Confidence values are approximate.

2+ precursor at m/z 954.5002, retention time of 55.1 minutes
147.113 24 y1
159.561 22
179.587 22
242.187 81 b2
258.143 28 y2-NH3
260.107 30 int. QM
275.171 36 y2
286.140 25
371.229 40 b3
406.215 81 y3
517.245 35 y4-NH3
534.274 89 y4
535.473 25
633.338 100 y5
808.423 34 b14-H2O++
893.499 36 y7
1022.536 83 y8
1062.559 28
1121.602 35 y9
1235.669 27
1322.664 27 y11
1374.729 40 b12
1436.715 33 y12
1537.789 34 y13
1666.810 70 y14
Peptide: LKETNSNVEFLVQMQK
Est. probability: 0.99
Molecular formula: C83H138N22O27S; Calculated mass: 1906.9822 Da; Mass error: +1.9 ppm; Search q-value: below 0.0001; Source protein: Transcription termination factor Rho (rho, A0A4Y4B8I8); Neutral mass: 1906.986 Da

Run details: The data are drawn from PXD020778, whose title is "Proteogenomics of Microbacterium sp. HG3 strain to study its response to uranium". Derived from Microbacterium sp. Sample conditions: strain: HG3. The digesting enzyme was trypsin. Instrument: Q Exactive HF.